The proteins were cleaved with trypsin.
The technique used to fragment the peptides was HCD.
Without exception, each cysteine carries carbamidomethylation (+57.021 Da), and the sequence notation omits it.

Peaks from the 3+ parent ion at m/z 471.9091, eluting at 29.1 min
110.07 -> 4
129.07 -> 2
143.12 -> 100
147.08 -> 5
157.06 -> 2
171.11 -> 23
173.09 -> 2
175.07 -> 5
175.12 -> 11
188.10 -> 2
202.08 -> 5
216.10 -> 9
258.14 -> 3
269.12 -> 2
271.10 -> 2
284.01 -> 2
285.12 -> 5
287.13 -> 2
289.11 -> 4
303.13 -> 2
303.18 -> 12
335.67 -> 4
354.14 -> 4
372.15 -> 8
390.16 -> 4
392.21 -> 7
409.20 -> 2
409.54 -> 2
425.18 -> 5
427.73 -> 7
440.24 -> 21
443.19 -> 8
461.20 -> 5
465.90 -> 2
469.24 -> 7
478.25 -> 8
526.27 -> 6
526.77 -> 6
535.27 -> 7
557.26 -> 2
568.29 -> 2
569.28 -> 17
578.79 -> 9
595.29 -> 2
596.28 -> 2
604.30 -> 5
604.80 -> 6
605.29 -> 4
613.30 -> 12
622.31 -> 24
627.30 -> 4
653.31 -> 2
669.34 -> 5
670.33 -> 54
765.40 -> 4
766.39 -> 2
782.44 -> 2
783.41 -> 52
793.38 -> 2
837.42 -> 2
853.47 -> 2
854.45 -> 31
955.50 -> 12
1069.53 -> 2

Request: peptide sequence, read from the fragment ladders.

The precursor ion at m/z 471.9091 carries charge 3+, so its neutral mass is 1412.705 Da.

Here is the y series, read from the C-terminus and starting from water plus a proton (19.018):
y1 175.12: +156.10 = R
y2 303.18: +128.06 = Q
y3 440.24: +137.06 = H
y4 569.28: +129.04 = a gap consistent with E
y5 670.33: +101.05 = T
y6 783.41: +113.08 = L/I
y7 854.45: +71.04 = A
y8 955.50: +101.05 = T
y9 1069.53: +114.03 = N
Spacing between the final y ion and MH+: 344.18 = a gap of unknown composition

From a start of one proton (1.007), the b ions read from the N-terminal end:
b2 171.11: +170.10 = possibly A + V, or G + L/I
b3 258.14: +87.03 = S

Between the cleavages of b 258.14 and y 1069.53, by the precursor mass: 87.05 = S

Combined: [gap 170.10]SSNTALT[gap 129.04]HQR. These steps give only the mass of each gap. Mass does not tell L from I, so L stands for either.

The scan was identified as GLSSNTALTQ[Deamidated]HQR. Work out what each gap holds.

- GL: calculated 170.106, observed 170.10
- Q[Deamidated]: calculated 129.043, observed 129.04
Whole peptide: calculated 1412.701 Da, measured 1412.705.

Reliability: very strong
Annotation:
- 175.12: y1 +R
- 303.18: y2 +Q
- 440.24: y3 +H
- 569.28: y4 +Q[Deamidated]
- 670.33: y5 +T
- 335.67: y5++
- 783.41: y6 +L
- 392.21: y6++
- 854.45: y7 +A
- 427.73: y7++
- 955.50: y8 +T
- 478.25: y8++
- 1069.53: y9 +N
- 535.27: y9++
- 578.79: y10++ +S
- 622.31: y11++ +S
- 171.11: b2 +GL
- 258.14: b3 +S
- 653.31: y5-NH3
- 765.40: y6-H2O
- 766.39: y6-NH3
- 837.42: y7-NH3
- 469.24: y8-H2O++
- 526.27: y9-H2O++
- 526.77: y9-NH3++
- 613.30: b7-H2O
- 143.12: a2
- 465.90: p-H2O+++
- 147.08: internal SS-CO
- 157.06: internal SS-H2O
- 173.09: internal TA
- 175.07: internal SS
- 188.10: internal NT-CO
- 202.08: internal SN
- 216.10: internal NT
- 269.12: internal NTA-H2O
- 271.10: internal SSN-H2O
- 285.12: internal SNT-H2O
- 287.13: internal NTA
- 289.11: internal SSN
- 303.13: internal SNT
- 390.16: internal SSNT
- 110.07: imm(H)